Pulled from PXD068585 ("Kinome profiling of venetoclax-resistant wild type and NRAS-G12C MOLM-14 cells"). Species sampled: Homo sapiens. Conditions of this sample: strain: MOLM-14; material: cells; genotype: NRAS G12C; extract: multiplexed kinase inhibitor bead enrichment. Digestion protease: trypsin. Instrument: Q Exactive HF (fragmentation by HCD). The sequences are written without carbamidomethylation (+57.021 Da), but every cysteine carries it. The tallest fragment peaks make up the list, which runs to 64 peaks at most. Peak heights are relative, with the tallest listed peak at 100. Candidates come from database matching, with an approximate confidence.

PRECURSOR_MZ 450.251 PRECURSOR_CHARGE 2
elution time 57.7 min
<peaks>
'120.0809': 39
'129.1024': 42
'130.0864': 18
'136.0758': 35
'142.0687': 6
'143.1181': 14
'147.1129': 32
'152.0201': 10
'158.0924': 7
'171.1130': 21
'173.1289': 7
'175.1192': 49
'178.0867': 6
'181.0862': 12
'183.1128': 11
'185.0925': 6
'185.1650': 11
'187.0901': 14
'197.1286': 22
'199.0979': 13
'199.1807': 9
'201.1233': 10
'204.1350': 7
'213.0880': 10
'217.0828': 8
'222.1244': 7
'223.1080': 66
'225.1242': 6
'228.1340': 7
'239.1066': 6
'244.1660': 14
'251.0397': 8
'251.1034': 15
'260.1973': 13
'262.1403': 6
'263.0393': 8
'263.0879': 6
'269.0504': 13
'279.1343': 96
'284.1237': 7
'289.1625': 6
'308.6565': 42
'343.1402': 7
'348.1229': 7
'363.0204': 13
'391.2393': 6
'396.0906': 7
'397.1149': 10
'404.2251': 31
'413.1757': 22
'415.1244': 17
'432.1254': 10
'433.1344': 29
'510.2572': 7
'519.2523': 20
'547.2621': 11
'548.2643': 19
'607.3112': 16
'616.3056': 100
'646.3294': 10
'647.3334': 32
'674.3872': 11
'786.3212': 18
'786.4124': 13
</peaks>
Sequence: IGIPDATGR
Match confidence: secure, 99%
Elemental formula: C38H66N12O13
Matched intensity: 26%
Taxon: Homo sapiens
Precursor neutral mass: 898.487 Da
Peak annotations: 616.3056: y6, 175.1192: y1, 308.6565: y6^2+, 404.2251: y4, 171.1130: b2, 519.2523: y5, 143.1181: a2, 786.4124: y8, 284.1237: PDA internal, 158.0924: y1-NH3